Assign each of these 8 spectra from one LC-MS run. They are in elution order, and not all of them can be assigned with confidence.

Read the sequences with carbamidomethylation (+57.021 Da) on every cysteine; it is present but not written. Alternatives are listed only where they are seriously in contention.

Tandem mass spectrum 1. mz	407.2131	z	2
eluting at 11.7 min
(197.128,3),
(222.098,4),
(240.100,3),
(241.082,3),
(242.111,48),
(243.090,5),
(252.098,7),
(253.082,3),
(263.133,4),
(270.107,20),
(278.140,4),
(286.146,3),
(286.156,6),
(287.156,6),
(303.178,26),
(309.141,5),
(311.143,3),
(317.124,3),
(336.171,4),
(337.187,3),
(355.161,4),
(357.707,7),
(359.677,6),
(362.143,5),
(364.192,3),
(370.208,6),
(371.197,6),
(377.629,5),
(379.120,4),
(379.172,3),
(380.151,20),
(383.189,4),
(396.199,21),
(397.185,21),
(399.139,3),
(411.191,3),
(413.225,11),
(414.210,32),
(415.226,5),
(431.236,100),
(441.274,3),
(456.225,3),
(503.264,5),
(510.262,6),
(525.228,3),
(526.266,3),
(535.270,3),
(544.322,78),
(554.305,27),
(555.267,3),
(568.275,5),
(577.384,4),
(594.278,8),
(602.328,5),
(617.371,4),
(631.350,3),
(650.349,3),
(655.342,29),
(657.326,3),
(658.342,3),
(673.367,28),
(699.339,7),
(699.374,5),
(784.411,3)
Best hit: no reliable match

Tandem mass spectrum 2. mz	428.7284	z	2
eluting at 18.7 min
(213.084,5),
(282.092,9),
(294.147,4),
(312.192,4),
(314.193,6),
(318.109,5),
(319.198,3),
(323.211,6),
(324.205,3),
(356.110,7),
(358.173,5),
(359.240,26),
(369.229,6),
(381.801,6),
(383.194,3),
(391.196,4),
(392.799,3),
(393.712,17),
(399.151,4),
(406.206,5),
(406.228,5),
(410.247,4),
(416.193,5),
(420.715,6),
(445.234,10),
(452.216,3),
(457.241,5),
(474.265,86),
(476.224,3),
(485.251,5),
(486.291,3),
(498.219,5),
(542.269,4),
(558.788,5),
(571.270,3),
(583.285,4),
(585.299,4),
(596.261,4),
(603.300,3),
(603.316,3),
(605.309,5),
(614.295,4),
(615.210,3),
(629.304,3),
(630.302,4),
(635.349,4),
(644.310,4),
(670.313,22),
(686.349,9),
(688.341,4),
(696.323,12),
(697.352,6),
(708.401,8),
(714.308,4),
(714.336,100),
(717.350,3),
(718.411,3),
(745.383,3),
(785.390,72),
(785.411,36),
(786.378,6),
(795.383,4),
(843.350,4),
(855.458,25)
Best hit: AVT[-18.0106]EDAIR
How sure: 80%
Close rivals: AVTE[-18.0106]DAIR [5%]
These differ only in where the modification sits.
Peak assignments for the first candidate:
(213.084,5) <unassigned>,
(282.092,9) <unassigned>,
(294.147,4) <unassigned>,
(312.192,4) <unassigned>,
(314.193,6) <unassigned>,
(318.109,5) <unassigned>,
(319.198,3) <unassigned>,
(323.211,6) <unassigned>,
(324.205,3) <unassigned>,
(356.110,7) <unassigned>,
(358.173,5) <unassigned>,
(359.240,26) <y3>,
(369.229,6) <unassigned>,
(381.801,6) <unassigned>,
(383.194,3) <b4>,
(391.196,4) <unassigned>,
(392.799,3) <unassigned>,
(393.712,17) <unassigned>,
(399.151,4) <T[-18.0106]EDA internal>,
(406.206,5) <unassigned>,
(406.228,5) <unassigned>,
(410.247,4) <unassigned>,
(416.193,5) <unassigned>,
(420.715,6) <unassigned>,
(445.234,10) <unassigned>,
(452.216,3) <unassigned>,
(457.241,5) <y4-NH3>,
(474.265,86) <y4>,
(476.224,3) <unassigned>,
(485.251,5) <unassigned>,
(486.291,3) <unassigned>,
(498.219,5) <b5>,
(542.269,4) <unassigned>,
(558.788,5) <unassigned>,
(571.270,3) <unassigned>,
(583.285,4) <unassigned>,
(585.299,4) <y5-H2O>,
(596.261,4) <unassigned>,
(603.300,3) <unassigned>,
(603.316,3) <y5>,
(605.309,5) <unassigned>,
(614.295,4) <unassigned>,
(615.210,3) <unassigned>,
(629.304,3) <unassigned>,
(630.302,4) <unassigned>,
(635.349,4) <unassigned>,
(644.310,4) <unassigned>,
(670.313,22) <unassigned>,
(686.349,9) <y6>,
(688.341,4) <unassigned>,
(696.323,12) <unassigned>,
(697.352,6) <unassigned>,
(708.401,8) <unassigned>,
(714.308,4) <unassigned>,
(714.336,100) <unassigned>,
(717.350,3) <unassigned>,
(718.411,3) <unassigned>,
(745.383,3) <unassigned>,
(785.390,72) <unassigned>,
(785.411,36) <y7>,
(786.378,6) <unassigned>,
(795.383,4) <unassigned>,
(843.350,4) <unassigned>,
(855.458,25) <unassigned>

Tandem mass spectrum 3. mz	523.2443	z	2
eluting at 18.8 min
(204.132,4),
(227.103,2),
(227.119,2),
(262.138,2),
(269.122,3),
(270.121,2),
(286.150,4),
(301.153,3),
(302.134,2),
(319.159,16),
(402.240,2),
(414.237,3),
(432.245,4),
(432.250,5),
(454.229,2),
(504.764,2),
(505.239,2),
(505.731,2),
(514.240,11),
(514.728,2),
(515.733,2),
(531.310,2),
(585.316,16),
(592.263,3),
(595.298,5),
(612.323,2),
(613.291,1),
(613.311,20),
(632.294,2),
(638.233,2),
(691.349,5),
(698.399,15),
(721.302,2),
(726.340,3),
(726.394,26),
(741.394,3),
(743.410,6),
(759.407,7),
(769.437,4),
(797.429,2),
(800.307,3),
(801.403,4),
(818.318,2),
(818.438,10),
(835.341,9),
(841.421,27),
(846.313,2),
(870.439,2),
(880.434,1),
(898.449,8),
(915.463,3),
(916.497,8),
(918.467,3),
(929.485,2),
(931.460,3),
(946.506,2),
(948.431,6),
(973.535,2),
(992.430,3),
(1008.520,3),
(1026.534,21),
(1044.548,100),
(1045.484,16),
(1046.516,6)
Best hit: PLNESQDDK
How sure: 85%
Close rivals: another sequence or form [15%]
Peak assignments:
(204.132,4) <unassigned>,
(227.103,2) <unassigned>,
(227.119,2) <unassigned>,
(262.138,2) <y2>,
(269.122,3) <unassigned>,
(270.121,2) <unassigned>,
(286.150,4) <unassigned>,
(301.153,3) <unassigned>,
(302.134,2) <unassigned>,
(319.159,16) <unassigned>,
(402.240,2) <unassigned>,
(414.237,3) <unassigned>,
(432.245,4) <unassigned>,
(432.250,5) <unassigned>,
(454.229,2) <b4>,
(504.764,2) <unassigned>,
(505.239,2) <unassigned>,
(505.731,2) <unassigned>,
(514.240,11) <parent-H2O 2+>,
(514.728,2) <parent-NH3 2+>,
(515.733,2) <unassigned>,
(531.310,2) <unassigned>,
(585.316,16) <unassigned>,
(592.263,3) <y5>,
(595.298,5) <unassigned>,
(612.323,2) <unassigned>,
(613.291,1) <unassigned>,
(613.311,20) <unassigned>,
(632.294,2) <unassigned>,
(638.233,2) <unassigned>,
(691.349,5) <unassigned>,
(698.399,15) <unassigned>,
(721.302,2) <y6>,
(726.340,3) <unassigned>,
(726.394,26) <unassigned>,
(741.394,3) <unassigned>,
(743.410,6) <unassigned>,
(759.407,7) <unassigned>,
(769.437,4) <unassigned>,
(797.429,2) <unassigned>,
(800.307,3) <unassigned>,
(801.403,4) <unassigned>,
(818.318,2) <y7-NH3>,
(818.438,10) <unassigned>,
(835.341,9) <y7>,
(841.421,27) <unassigned>,
(846.313,2) <unassigned>,
(870.439,2) <unassigned>,
(880.434,1) <unassigned>,
(898.449,8) <unassigned>,
(915.463,3) <unassigned>,
(916.497,8) <unassigned>,
(918.467,3) <unassigned>,
(929.485,2) <unassigned>,
(931.460,3) <unassigned>,
(946.506,2) <unassigned>,
(948.431,6) <y8>,
(973.535,2) <unassigned>,
(992.430,3) <unassigned>,
(1008.520,3) <unassigned>,
(1026.534,21) <unassigned>,
(1044.548,100) <unassigned>,
(1045.484,16) <parent>,
(1046.516,6) <unassigned>

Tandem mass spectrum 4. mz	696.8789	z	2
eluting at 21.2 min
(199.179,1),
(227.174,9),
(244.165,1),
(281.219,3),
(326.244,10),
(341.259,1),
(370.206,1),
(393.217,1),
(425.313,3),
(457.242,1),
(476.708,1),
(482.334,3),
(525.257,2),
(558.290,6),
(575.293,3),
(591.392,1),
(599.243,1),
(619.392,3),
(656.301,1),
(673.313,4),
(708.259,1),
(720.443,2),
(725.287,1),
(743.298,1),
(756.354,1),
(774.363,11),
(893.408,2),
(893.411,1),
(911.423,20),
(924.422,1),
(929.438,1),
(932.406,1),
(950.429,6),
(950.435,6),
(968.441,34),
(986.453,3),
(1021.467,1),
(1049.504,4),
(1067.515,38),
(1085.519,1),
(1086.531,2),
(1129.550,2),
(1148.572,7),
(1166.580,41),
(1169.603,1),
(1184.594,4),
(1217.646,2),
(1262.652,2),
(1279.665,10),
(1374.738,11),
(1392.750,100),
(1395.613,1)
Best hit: IIVVGHTDTSGS[-18.0106]PK
How sure: 65%
Close rivals: IIVVGHTDTS[-18.0106]GSPK [15%]; another sequence or form [20%]
These differ only in where the modification sits.
Peak assignments for the first candidate:
(199.179,1) <a2>,
(227.174,9) <b2>,
(244.165,1) <y2>,
(281.219,3) <unassigned>,
(326.244,10) <b3>,
(341.259,1) <unassigned>,
(370.206,1) <y4>,
(393.217,1) <unassigned>,
(425.313,3) <b4>,
(457.242,1) <y5>,
(476.708,1) <unassigned>,
(482.334,3) <b5>,
(525.257,2) <y11-H2O 2+>,
(558.290,6) <y6>,
(575.293,3) <b12 2+>,
(591.392,1) <unassigned>,
(599.243,1) <unassigned>,
(619.392,3) <b6>,
(656.301,1) <unassigned>,
(673.313,4) <y7>,
(708.259,1) <unassigned>,
(720.443,2) <b7>,
(725.287,1) <unassigned>,
(743.298,1) <unassigned>,
(756.354,1) <y8-H2O>,
(774.363,11) <y8>,
(893.408,2) <unassigned>,
(893.411,1) <y9-H2O>,
(911.423,20) <y9>,
(924.422,1) <unassigned>,
(929.438,1) <unassigned>,
(932.406,1) <unassigned>,
(950.429,6) <unassigned>,
(950.435,6) <y10-H2O>,
(968.441,34) <y10>,
(986.453,3) <unassigned>,
(1021.467,1) <unassigned>,
(1049.504,4) <y11-H2O>,
(1067.515,38) <y11>,
(1085.519,1) <unassigned>,
(1086.531,2) <unassigned>,
(1129.550,2) <unassigned>,
(1148.572,7) <y12-H2O>,
(1166.580,41) <y12>,
(1169.603,1) <unassigned>,
(1184.594,4) <unassigned>,
(1217.646,2) <unassigned>,
(1262.652,2) <y13-NH3>,
(1279.665,10) <y13>,
(1374.738,11) <unassigned>,
(1392.750,100) <parent>,
(1395.613,1) <unassigned>

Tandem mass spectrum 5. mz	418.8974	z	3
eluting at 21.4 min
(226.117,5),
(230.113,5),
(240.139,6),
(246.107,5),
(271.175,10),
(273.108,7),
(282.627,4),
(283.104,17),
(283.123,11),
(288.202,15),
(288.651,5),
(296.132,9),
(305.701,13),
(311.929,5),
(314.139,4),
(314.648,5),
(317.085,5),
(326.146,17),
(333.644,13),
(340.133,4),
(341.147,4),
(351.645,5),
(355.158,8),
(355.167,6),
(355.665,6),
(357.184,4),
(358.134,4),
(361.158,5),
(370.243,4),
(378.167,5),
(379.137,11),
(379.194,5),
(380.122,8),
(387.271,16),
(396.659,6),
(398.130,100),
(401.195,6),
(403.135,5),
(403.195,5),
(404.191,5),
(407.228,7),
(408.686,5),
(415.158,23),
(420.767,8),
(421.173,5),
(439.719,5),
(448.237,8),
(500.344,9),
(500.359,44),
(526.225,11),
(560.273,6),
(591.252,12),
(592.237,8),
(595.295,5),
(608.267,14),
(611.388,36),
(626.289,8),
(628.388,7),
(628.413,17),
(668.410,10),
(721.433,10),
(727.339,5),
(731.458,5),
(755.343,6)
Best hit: QGDDKT[-18.0106]QIVIR
How sure: 35%
Close rivals: QGDD[-18.0106]KTQIVIR [25%]; QGD[-18.0106]DKTQIVIR [20%]; another sequence or form [20%]
These differ only in where the modification sits.
Peak assignments for the first candidate:
(226.117,5) <unassigned>,
(230.113,5) <unassigned>,
(240.139,6) <unassigned>,
(246.107,5) <unassigned>,
(271.175,10) <y2-NH3>,
(273.108,7) <unassigned>,
(282.627,4) <unassigned>,
(283.104,17) <b3-H2O>,
(283.123,11) <unassigned>,
(288.202,15) <y2>,
(288.651,5) <unassigned>,
(296.132,9) <unassigned>,
(305.701,13) <unassigned>,
(311.929,5) <unassigned>,
(314.139,4) <b6 2+>,
(314.648,5) <unassigned>,
(317.085,5) <unassigned>,
(326.146,17) <unassigned>,
(333.644,13) <unassigned>,
(340.133,4) <unassigned>,
(341.147,4) <unassigned>,
(351.645,5) <unassigned>,
(355.158,8) <unassigned>,
(355.167,6) <unassigned>,
(355.665,6) <unassigned>,
(357.184,4) <unassigned>,
(358.134,4) <unassigned>,
(361.158,5) <unassigned>,
(370.243,4) <y3-NH3>,
(378.167,5) <b7 2+>,
(379.137,11) <unassigned>,
(379.194,5) <unassigned>,
(380.122,8) <unassigned>,
(387.271,16) <y3>,
(396.659,6) <unassigned>,
(398.130,100) <b4-H2O>,
(401.195,6) <unassigned>,
(403.135,5) <unassigned>,
(403.195,5) <unassigned>,
(404.191,5) <unassigned>,
(407.228,7) <unassigned>,
(408.686,5) <unassigned>,
(415.158,23) <unassigned>,
(420.767,8) <unassigned>,
(421.173,5) <unassigned>,
(439.719,5) <unassigned>,
(448.237,8) <unassigned>,
(500.344,9) <unassigned>,
(500.359,44) <y4>,
(526.225,11) <b5-H2O>,
(560.273,6) <unassigned>,
(591.252,12) <unassigned>,
(592.237,8) <unassigned>,
(595.295,5) <unassigned>,
(608.267,14) <unassigned>,
(611.388,36) <y5-NH3>,
(626.289,8) <unassigned>,
(628.388,7) <unassigned>,
(628.413,17) <y5>,
(668.410,10) <unassigned>,
(721.433,10) <unassigned>,
(727.339,5) <unassigned>,
(731.458,5) <unassigned>,
(755.343,6) <unassigned>

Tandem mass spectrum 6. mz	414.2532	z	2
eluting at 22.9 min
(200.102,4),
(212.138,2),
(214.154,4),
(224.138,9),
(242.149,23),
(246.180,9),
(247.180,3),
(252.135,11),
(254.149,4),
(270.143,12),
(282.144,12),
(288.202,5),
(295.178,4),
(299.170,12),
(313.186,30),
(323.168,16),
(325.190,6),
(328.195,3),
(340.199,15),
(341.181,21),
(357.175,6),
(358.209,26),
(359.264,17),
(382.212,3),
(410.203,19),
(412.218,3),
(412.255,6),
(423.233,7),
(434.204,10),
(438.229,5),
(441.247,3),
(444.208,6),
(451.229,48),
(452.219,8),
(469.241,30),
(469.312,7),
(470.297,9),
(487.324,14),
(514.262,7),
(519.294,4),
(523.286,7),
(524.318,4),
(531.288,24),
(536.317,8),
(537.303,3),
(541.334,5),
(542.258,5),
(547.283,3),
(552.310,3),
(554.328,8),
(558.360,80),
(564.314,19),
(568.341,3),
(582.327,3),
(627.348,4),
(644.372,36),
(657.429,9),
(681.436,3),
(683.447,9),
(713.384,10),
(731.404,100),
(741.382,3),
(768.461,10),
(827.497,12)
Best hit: ST[-18.0106]VAQIVK
How sure: 50%
Close rivals: S[-18.0106]TVAQIVK [40%]
These differ only in where the modification sits.
Peak assignments for the first candidate:
(200.102,4) <AQ internal>,
(212.138,2) <unassigned>,
(214.154,4) <unassigned>,
(224.138,9) <unassigned>,
(242.149,23) <a3>,
(246.180,9) <y2>,
(247.180,3) <unassigned>,
(252.135,11) <b3-H2O>,
(254.149,4) <T[-18.0106]VA internal>,
(270.143,12) <b3>,
(282.144,12) <unassigned>,
(288.202,5) <unassigned>,
(295.178,4) <unassigned>,
(299.170,12) <VAQ internal>,
(313.186,30) <a4>,
(323.168,16) <b4-H2O>,
(325.190,6) <unassigned>,
(328.195,3) <unassigned>,
(340.199,15) <unassigned>,
(341.181,21) <b4>,
(357.175,6) <unassigned>,
(358.209,26) <unassigned>,
(359.264,17) <y3>,
(382.212,3) <unassigned>,
(410.203,19) <unassigned>,
(412.218,3) <unassigned>,
(412.255,6) <VAQI internal>,
(423.233,7) <unassigned>,
(434.204,10) <unassigned>,
(438.229,5) <unassigned>,
(441.247,3) <a5>,
(444.208,6) <unassigned>,
(451.229,48) <b5-H2O>,
(452.219,8) <b5-NH3>,
(469.241,30) <b5>,
(469.312,7) <y4-H2O>,
(470.297,9) <y4-NH3>,
(487.324,14) <y4>,
(514.262,7) <unassigned>,
(519.294,4) <unassigned>,
(523.286,7) <unassigned>,
(524.318,4) <unassigned>,
(531.288,24) <unassigned>,
(536.317,8) <unassigned>,
(537.303,3) <unassigned>,
(541.334,5) <y5-NH3>,
(542.258,5) <unassigned>,
(547.283,3) <unassigned>,
(552.310,3) <unassigned>,
(554.328,8) <a6>,
(558.360,80) <y5>,
(564.314,19) <b6-H2O>,
(568.341,3) <unassigned>,
(582.327,3) <b6>,
(627.348,4) <unassigned>,
(644.372,36) <unassigned>,
(657.429,9) <y6>,
(681.436,3) <unassigned>,
(683.447,9) <unassigned>,
(713.384,10) <unassigned>,
(731.404,100) <unassigned>,
(741.382,3) <unassigned>,
(768.461,10) <unassigned>,
(827.497,12) <parent>

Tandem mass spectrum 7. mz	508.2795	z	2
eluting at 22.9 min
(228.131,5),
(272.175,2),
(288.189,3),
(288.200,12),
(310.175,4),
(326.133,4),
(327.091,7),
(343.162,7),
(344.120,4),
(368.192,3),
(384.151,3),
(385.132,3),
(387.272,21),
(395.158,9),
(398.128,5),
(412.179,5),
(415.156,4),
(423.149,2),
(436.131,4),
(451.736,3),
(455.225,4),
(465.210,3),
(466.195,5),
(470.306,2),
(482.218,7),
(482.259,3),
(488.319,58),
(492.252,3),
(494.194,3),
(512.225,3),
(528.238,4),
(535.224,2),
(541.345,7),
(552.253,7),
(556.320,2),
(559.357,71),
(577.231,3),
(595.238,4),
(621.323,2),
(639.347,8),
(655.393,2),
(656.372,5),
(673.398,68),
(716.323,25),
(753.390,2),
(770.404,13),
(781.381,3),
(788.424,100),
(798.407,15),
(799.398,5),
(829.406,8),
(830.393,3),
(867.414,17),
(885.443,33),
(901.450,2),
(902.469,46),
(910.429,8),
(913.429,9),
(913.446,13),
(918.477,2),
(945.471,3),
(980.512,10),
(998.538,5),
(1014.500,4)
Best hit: LNDNATVLR
How sure: 99%
Peak assignments:
(228.131,5) <b2>,
(272.175,2) <unassigned>,
(288.189,3) <unassigned>,
(288.200,12) <y2>,
(310.175,4) <unassigned>,
(326.133,4) <b3-NH3>,
(327.091,7) <unassigned>,
(343.162,7) <b3>,
(344.120,4) <NDN internal>,
(368.192,3) <unassigned>,
(384.151,3) <unassigned>,
(385.132,3) <unassigned>,
(387.272,21) <y3>,
(395.158,9) <unassigned>,
(398.128,5) <unassigned>,
(412.179,5) <unassigned>,
(415.156,4) <NDNA internal>,
(423.149,2) <unassigned>,
(436.131,4) <unassigned>,
(451.736,3) <y8 2+>,
(455.225,4) <unassigned>,
(465.210,3) <unassigned>,
(466.195,5) <unassigned>,
(470.306,2) <y4-H2O>,
(482.218,7) <unassigned>,
(482.259,3) <unassigned>,
(488.319,58) <y4>,
(492.252,3) <unassigned>,
(494.194,3) <unassigned>,
(512.225,3) <unassigned>,
(528.238,4) <b5>,
(535.224,2) <unassigned>,
(541.345,7) <y5-H2O>,
(552.253,7) <unassigned>,
(556.320,2) <unassigned>,
(559.357,71) <y5>,
(577.231,3) <unassigned>,
(595.238,4) <unassigned>,
(621.323,2) <unassigned>,
(639.347,8) <unassigned>,
(655.393,2) <y6-H2O>,
(656.372,5) <y6-NH3>,
(673.398,68) <y6>,
(716.323,25) <unassigned>,
(753.390,2) <unassigned>,
(770.404,13) <y7-H2O>,
(781.381,3) <unassigned>,
(788.424,100) <y7>,
(798.407,15) <unassigned>,
(799.398,5) <unassigned>,
(829.406,8) <unassigned>,
(830.393,3) <unassigned>,
(867.414,17) <unassigned>,
(885.443,33) <y8-NH3>,
(901.450,2) <unassigned>,
(902.469,46) <y8>,
(910.429,8) <unassigned>,
(913.429,9) <unassigned>,
(913.446,13) <unassigned>,
(918.477,2) <unassigned>,
(945.471,3) <unassigned>,
(980.512,10) <unassigned>,
(998.538,5) <unassigned>,
(1014.500,4) <unassigned>

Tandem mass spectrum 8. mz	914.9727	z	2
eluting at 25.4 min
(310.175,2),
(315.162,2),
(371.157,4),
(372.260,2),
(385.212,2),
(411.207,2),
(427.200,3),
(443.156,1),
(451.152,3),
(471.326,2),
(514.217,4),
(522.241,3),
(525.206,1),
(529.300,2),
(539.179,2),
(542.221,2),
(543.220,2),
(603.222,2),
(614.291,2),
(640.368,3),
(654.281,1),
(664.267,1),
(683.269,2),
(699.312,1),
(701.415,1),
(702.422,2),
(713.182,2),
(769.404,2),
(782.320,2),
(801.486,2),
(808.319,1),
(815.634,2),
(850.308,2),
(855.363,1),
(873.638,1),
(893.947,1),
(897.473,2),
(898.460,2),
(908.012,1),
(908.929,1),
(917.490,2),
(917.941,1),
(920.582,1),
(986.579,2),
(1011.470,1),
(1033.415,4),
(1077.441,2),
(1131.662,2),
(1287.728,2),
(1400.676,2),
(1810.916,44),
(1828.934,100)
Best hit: QGGQGN[+0.9840]GVGSSVVTEVKPK
How sure: 70%
Close rivals: QGGQ[+0.9840]GNGVGSSVVTEVKPK [10%]; Q[+0.9840]GGQGNGVGSSVVTEVKPK [5%]; another sequence or form [15%]
These differ only in where the modification sits.
Peak assignments for the first candidate:
(310.175,2) <unassigned>,
(315.162,2) <unassigned>,
(371.157,4) <unassigned>,
(372.260,2) <y3>,
(385.212,2) <unassigned>,
(411.207,2) <unassigned>,
(427.200,3) <unassigned>,
(443.156,1) <unassigned>,
(451.152,3) <unassigned>,
(471.326,2) <y4>,
(514.217,4) <unassigned>,
(522.241,3) <unassigned>,
(525.206,1) <b6-H2O>,
(529.300,2) <unassigned>,
(539.179,2) <unassigned>,
(542.221,2) <unassigned>,
(543.220,2) <b6>,
(603.222,2) <unassigned>,
(614.291,2) <unassigned>,
(640.368,3) <unassigned>,
(654.281,1) <unassigned>,
(664.267,1) <unassigned>,
(683.269,2) <unassigned>,
(699.312,1) <b8>,
(701.415,1) <y6>,
(702.422,2) <unassigned>,
(713.182,2) <unassigned>,
(769.404,2) <unassigned>,
(782.320,2) <unassigned>,
(801.486,2) <unassigned>,
(808.319,1) <unassigned>,
(815.634,2) <unassigned>,
(850.308,2) <unassigned>,
(855.363,1) <unassigned>,
(873.638,1) <unassigned>,
(893.947,1) <unassigned>,
(897.473,2) <unassigned>,
(898.460,2) <unassigned>,
(908.012,1) <unassigned>,
(908.929,1) <unassigned>,
(917.490,2) <unassigned>,
(917.941,1) <unassigned>,
(920.582,1) <unassigned>,
(986.579,2) <y9>,
(1011.470,1) <unassigned>,
(1033.415,4) <unassigned>,
(1077.441,2) <unassigned>,
(1131.662,2) <unassigned>,
(1287.728,2) <unassigned>,
(1400.676,2) <unassigned>,
(1810.916,44) <unassigned>,
(1828.934,100) <parent>

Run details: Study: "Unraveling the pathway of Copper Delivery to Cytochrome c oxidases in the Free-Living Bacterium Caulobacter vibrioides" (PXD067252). Sample origin: Caulobacter vibrioides NA1000. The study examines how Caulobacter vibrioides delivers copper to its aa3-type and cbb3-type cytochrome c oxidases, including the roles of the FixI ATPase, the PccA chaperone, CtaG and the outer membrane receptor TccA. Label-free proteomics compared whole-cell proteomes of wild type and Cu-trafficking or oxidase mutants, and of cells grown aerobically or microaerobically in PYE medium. The sample: strain: NA1000; material: whole cells. Proteins were subjected to digestion with trypsin. These spectra were measured on timsTOF Pro.